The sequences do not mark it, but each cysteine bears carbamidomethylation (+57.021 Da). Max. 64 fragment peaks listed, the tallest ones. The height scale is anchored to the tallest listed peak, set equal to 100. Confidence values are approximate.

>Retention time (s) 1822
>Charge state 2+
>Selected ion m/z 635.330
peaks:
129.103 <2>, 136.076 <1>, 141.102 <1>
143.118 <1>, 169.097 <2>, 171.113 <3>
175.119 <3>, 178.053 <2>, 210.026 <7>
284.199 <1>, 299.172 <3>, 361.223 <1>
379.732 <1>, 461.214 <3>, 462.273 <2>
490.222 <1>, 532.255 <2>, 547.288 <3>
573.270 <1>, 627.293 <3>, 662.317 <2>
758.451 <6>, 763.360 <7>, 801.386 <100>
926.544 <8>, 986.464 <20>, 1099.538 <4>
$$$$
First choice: AVLGQPTAAGGGDR
Confidence: high
PTMs: none
Molecular formula: C52H88N18O19
Monoisotopic mass: 1268.6473 Da
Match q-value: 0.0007
Neutral mass: 1268.645 Da
Identified fragments: y1 +R = 175.119 | y5 = 461.214 | y6 +A = 532.255 | y9 +PTA = 801.386 | y11 +GQ = 986.464 | y12 +L = 1099.538 | b2 +AV = 171.113 | b3 +L = 284.199 | a2 = 143.118 | int(LGQ) = 299.172

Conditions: Material from Chlamydomonas reinhardtii was analysed. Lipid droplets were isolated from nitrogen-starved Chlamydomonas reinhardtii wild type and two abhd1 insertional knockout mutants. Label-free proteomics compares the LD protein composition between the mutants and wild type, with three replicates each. The sample: material: isolated lipid droplets; treatment: nitrogen starvation; genotype: wild type. Proteins were proteolysed with trypsin. The instrument in this experiment was Q Exactive HF.